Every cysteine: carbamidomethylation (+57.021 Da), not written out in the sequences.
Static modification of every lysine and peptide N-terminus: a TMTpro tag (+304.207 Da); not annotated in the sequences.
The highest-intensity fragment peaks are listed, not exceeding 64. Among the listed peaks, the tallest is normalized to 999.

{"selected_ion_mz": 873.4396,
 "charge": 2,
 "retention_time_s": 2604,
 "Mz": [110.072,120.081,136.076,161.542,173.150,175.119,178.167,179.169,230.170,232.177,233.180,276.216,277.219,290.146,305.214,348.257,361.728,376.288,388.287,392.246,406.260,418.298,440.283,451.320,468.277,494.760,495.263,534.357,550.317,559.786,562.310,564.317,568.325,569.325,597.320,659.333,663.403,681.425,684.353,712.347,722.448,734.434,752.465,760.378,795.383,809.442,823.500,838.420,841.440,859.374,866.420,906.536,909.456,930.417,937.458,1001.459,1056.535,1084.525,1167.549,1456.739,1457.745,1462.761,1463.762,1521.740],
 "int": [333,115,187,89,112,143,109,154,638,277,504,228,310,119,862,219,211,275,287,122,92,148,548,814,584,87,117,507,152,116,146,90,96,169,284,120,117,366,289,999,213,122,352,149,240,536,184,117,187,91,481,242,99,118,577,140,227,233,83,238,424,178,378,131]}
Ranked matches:
  YEDM[Oxidation]AAFM[Oxidation]K | very strong
Chemical formula: C65[13C]14H122N12[15N]4O23S2
Precursor error: -0.8 ppm
Backbone bonds with an ion: 7 of 8
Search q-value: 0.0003
Observed mass: 1744.865 Da
Annotation: 120.081: immonium F; 136.076: immonium Y; 305.214: cleaved tag; 440.283: a(1); 451.320: y(1); 468.277: b(1); 534.357: y(2)-CH4SO; 569.325: a(2); 597.320: b(2); 681.425: y(3)-CH4SO; 684.353: a(3); 712.347: b(3); 752.465: y(4)-CH4SO; 795.383: b(4)-CH4SO; 823.500: y(5)-CH4SO; 841.440: prec-CH4SO++; 859.374: b(4); 866.420: b(5)-CH4SO; 930.417: b(5); 937.458: b(6)-CH4SO; 1001.459: b(6); 1084.525: b(7)-CH4SO

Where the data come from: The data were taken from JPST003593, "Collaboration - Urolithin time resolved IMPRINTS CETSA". The sample was obtained from Homo sapiens. HEK293 cells treated, heat-challenged (IMPRINTS-CETSA), soluble proteins digested, TMT16-labelled, pooled and fractionated offline; fractions analysed by LC-MS/MS on a Q Exactive. Experimental condition: strain: HEK293; material: cells; fraction: 8. The digestion used trypsin. Fragmentation by HCD; spectra measured on Q Exactive.